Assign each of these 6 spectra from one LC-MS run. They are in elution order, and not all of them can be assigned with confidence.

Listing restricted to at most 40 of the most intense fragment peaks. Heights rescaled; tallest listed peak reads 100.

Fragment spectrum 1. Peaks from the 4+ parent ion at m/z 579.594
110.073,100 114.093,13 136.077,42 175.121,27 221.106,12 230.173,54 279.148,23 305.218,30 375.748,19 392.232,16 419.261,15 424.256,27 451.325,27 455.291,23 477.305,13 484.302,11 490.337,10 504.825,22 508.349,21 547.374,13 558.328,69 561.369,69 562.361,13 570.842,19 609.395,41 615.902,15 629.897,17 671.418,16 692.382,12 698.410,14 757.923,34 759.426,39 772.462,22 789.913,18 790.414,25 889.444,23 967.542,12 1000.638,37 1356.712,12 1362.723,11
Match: (+304.21)-K(+304.21)GDVLHM(+15.99)HYTGK(+304.21) selected as M+1 [0.95]
Taxon: Mus musculus
Matched peaks: 110.073: immonium H | 136.077: immonium Y | 305.218: tag ion | 451.325: y1 | 455.291: b3 2+ | 490.337: y2-H2O | 504.825: b4 2+ | 508.349: y2 | 561.369: b5 2+ | 609.395: y3 | 629.897: b6 2+ | 772.462: y4

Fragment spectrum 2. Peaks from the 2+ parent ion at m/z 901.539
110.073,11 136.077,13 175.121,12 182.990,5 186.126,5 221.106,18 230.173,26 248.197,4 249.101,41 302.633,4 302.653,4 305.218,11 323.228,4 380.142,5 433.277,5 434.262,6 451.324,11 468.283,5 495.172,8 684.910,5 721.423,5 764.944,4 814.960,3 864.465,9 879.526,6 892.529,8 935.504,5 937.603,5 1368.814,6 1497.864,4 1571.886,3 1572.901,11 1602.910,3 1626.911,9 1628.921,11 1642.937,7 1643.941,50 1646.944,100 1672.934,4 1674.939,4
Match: (+304.21)-EK(+304.21)APTFSASVR selected as M+1 [0.80]
Matched peaks: 175.121: y1 | 305.218: tag ion | 434.262: b1 | 864.465: y8 | 892.529: precursor-NH3 2+ | 935.504: y9 | 937.603: b3

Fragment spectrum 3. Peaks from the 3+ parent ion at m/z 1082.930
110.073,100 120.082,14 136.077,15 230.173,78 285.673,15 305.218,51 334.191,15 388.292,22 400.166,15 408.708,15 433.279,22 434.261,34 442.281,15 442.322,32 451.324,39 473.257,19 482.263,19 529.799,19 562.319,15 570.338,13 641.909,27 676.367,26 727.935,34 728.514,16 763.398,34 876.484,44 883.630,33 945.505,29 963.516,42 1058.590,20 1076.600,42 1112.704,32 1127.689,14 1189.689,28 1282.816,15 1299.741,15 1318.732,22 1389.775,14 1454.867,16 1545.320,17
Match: (+304.21)-EQNSLSLLEASEADGDAVNDK(+304.21)K(+304.21) selected as M+1 [0.99]
Taxon: Mus musculus
Matched peaks: 305.218: tag ion | 434.261: b1 | 442.322: y2 2+ | 451.324: y1 | 562.319: b2 | 641.909: y6 2+ | 676.367: b3 | 727.935: y8 2+ | 763.398: b4 | 876.484: b5 | 883.630: y2 | 945.505: b6-H2O | 963.516: b6 | 1058.590: b7-H2O | 1076.600: b7 | 1112.704: y4 | 1189.689: b8 | 1282.816: y6 | 1318.732: b9 | 1389.775: b10 | 1454.867: y8

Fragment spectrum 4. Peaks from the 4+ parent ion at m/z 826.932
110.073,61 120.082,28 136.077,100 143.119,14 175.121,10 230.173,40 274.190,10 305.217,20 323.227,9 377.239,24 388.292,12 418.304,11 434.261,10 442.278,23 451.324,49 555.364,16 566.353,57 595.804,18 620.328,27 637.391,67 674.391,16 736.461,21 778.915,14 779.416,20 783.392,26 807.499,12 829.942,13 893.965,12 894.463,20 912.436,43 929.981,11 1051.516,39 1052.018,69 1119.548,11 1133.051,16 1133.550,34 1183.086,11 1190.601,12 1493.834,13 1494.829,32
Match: (+304.21)-EEGYEPDK(+304.21)TEAEDYVMAVADK(+304.21) selected as M+3 [0.99]
Taxon: Mus musculus
Matched peaks: 136.077: immonium Y | 305.217: tag ion | 434.261: b1 | 451.324: y1 | 566.353: y2 | 620.328: b3 | 637.391: y3 | 736.461: y4 | 778.915: b8 2+ | 779.416: b8 2+ isotope | 783.392: b4 | 807.499: y5 | 893.965: b10 2+ | 894.463: b10 2+ isotope | 912.436: b5 | 1051.516: b13 2+ | 1052.018: b13 2+ isotope | 1133.051: b14 2+ | 1133.550: b14 2+ isotope

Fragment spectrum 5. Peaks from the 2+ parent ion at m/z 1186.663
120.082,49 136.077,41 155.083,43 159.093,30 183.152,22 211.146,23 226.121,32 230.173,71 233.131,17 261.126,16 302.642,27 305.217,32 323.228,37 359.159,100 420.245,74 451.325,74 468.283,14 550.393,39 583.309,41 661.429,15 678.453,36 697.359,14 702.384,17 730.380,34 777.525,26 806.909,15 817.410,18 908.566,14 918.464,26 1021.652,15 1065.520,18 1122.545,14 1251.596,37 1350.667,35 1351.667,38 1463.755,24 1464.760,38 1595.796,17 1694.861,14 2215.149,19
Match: (+304.21)-DYFSTFGEVLMVQVK(+304.21) selected as M+1 [0.99]
Taxon: Mus musculus
Matched peaks: 120.082: immonium F | 136.077: immonium Y | 305.217: tag ion | 420.245: b1 | 451.325: y1 | 550.393: y2 | 583.309: b2 | 661.429: y3-NH3 | 678.453: y3 | 702.384: a3 | 730.380: b3 | 777.525: y4 | 817.410: b4 | 908.566: y5 | 918.464: b5 | 1021.652: y6 | 1122.545: b7 | 1251.596: b8 | 1350.667: b9 | 1351.667: b9 isotope | 1463.755: b10 | 1464.760: b10 isotope

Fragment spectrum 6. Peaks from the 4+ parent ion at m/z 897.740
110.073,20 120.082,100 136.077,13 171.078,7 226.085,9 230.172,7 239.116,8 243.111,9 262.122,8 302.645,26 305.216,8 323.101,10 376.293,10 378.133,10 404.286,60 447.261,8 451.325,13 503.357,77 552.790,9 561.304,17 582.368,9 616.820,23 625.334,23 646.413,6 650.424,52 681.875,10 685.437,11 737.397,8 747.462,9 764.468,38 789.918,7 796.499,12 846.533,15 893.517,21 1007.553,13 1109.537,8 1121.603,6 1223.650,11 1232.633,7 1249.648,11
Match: (+304.21)-VLETVFDDVIM(+15.99)VDVLDSGDSAHLTLMK(+304.21) selected as M+1 [0.90]
Taxon: Mus musculus
Matched peaks: 110.073: immonium H | 120.082: immonium F | 305.216: tag ion | 376.293: a1 | 378.133: FDD internal | 404.286: b1 | 451.325: y1 | 582.368: y2 | 646.413: b3 | 747.462: b4 | 789.918: y12 2+ | 796.499: y4 | 846.533: b5 | 1223.650: b8

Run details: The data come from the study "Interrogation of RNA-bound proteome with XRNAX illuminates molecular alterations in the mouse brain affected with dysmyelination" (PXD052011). Sample: Mus musculus. Peptides were generated by digestion with trypsin. Fragment spectra were generated by HCD and measured on Q Exactive HF-X.